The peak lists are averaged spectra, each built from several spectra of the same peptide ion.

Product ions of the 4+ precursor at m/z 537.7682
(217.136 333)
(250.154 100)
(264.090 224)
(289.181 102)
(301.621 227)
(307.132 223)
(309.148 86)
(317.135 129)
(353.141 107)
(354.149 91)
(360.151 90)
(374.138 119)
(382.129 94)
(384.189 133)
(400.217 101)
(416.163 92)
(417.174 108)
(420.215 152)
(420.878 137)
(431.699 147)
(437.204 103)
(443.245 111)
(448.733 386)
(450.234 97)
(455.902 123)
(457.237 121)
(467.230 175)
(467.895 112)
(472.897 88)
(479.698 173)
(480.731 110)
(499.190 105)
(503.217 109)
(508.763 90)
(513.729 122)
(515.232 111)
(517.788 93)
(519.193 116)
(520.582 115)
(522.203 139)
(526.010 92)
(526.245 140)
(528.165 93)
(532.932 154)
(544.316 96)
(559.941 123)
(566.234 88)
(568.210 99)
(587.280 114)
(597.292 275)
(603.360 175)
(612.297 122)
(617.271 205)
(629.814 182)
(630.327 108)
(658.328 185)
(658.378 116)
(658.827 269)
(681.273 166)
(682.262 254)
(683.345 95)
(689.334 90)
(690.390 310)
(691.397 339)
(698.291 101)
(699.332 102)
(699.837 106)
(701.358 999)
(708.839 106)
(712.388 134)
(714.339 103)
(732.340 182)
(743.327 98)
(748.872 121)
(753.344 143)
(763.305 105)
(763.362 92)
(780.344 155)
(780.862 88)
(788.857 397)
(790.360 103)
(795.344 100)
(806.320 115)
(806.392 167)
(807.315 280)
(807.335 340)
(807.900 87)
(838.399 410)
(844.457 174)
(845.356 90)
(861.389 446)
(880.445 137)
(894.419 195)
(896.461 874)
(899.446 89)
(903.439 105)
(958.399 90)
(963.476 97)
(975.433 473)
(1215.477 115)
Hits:
* DLMIVNM(ox)GPQHPSMHGVLR | 0.90
Mods: oxidation on M7
Molecular formula: C91H150N28O26S3
Calculated mass: 2147.0438 Da
Order not fixed by the main ion series: D1-L2, N6-M7, P9-H11, M14-R19
Marked peaks: 712.388 [y6], 400.217 [y7²⁺], 896.461 [y8], 448.733 [y8²⁺], 629.814 [y11²⁺], 420.215 [y11³⁺], 658.328 [y12²⁺], 788.857 [y14²⁺], 526.245 [y14³⁺], 838.399 [y15²⁺], 480.731 [y17⁴⁺], 360.151 [b3], 780.344 [y14-NH3²⁺], 806.392 [y15-CH4SO²⁺], 658.827 [y12²⁺ isotope]

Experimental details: Sample: Zea mays. Fragmentation used: CID.